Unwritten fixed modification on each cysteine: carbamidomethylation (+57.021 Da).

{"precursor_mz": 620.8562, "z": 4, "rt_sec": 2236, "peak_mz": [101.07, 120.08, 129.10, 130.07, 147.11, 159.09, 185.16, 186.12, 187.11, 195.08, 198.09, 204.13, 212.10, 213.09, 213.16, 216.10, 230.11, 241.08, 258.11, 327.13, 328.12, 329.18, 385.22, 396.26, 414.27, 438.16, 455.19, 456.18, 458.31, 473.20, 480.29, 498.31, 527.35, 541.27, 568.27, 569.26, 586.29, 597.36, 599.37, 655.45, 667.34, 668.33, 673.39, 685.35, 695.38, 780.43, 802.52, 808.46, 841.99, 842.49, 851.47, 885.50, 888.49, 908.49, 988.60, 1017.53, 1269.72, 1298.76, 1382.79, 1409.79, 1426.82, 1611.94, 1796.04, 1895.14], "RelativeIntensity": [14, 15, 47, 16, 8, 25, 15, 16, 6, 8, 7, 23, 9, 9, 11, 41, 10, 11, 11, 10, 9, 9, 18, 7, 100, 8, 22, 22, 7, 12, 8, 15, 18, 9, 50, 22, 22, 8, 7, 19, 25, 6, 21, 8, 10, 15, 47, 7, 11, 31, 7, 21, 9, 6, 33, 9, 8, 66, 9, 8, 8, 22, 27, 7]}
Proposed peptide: QESQIVLAGKQPNVWFKIPLGK (99%)
Mods: none
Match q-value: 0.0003
Precursor neutral mass: 2479.396 Da
Residues whose order the peaks leave open: Q1-E2, S3-Q4, G9-K10, P12-V14, P19-L20
Peaks accounted for: 147.11 = y1 +K | 204.13 = y2 +G | 414.27 = y4 +PL | 527.35 = y5 +I | 655.45 = y6 +K | 802.52 = y7 +F | 988.60 = y8 +W | 1298.76 = y11 +PNV | 1426.82 = y12 +Q | 1611.94 = y14 +GK | 841.99 = y15(2+) +A | 1796.04 = y16 +L | 1895.14 = y17 +V | 258.11 = b2 +QE | 473.20 = b4 +SQ | 586.29 = b5 +I | 685.35 = b6 +V | 129.10 = y1-H2O | 186.12 = y2-H2O | 187.11 = y2-NH3 | 396.26 = y4-H2O | 1409.79 = y12-NH3 | 241.08 = b2-NH3 | 327.13 = b3-H2O | 455.19 = b4-H2O | 456.18 = b4-NH3 | 568.27 = b5-H2O | 569.26 = b5-NH3 | 667.34 = b6-H2O | 668.33 = b6-NH3 | 780.43 = b7-H2O | 851.47 = b8-H2O | 908.49 = b9-H2O | 101.07 = a1 | 230.11 = a2 | 198.09 = internal SQ-H2O | 212.10 = internal PN | 216.10 = internal SQ | 329.18 = internal SQI | 385.22 = internal AGKQ | 120.08 = immonium F | 159.09 = immonium W

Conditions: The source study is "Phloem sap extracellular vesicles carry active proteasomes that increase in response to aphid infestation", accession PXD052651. The material is from Cucumis melo var. momordica. Sample conditions: material: phloem sap extracellular vesicles. Proteolysis was carried out with trypsin. Acquired on TripleTOF 5600.